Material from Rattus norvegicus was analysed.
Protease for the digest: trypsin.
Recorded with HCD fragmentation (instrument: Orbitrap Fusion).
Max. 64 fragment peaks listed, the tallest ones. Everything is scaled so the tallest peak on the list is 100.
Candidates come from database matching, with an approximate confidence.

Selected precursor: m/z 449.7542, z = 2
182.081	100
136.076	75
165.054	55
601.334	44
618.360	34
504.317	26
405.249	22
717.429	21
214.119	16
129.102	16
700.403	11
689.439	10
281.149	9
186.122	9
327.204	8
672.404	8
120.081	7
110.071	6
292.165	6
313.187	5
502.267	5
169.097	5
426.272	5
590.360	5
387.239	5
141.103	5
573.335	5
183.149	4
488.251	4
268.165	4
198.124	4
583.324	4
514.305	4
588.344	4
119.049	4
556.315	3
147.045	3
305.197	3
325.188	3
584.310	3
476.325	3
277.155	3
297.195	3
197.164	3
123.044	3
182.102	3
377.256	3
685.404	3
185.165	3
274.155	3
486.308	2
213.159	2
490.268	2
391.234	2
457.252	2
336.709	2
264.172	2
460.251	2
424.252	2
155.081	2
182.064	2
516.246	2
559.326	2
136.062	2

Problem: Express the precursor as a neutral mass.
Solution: 897.494 Da = 2 × (m/z − 1.00728).

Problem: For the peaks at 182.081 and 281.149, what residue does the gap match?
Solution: They sit 99.068 apart, and that matches valine (V) (residue mass 99.068).

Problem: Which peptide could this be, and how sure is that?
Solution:
1. KYIVNVY (very strong)

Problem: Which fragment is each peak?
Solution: Imm-Y at 136.076, y1 at 182.081, int(IV-28) at 185.165, int(VN-28) at 186.122, int(IV) at 213.159, int(VN) at 214.119, a2 at 264.172, b2-18 at 274.155, int(YI) at 277.155, y2 at 281.149, b2 at 292.165, int(VNV) at 313.187, int(IVN) at 327.204, a3 at 377.256, b3-18 at 387.239, b3 at 405.249, int(IVNV) at 426.272, a4 at 476.325, b4-18 at 486.308, int(YIVN) at 490.268, b4 at 504.317, b5-17 at 601.334, b5 at 618.360, a6 at 689.439, b6-17 at 700.403, b6 at 717.429

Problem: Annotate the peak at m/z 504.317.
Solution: That peak, m/z 504.317, is b4: the first 4 residues (KYIV), charge 1+.

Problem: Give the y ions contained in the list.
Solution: y1 and y2.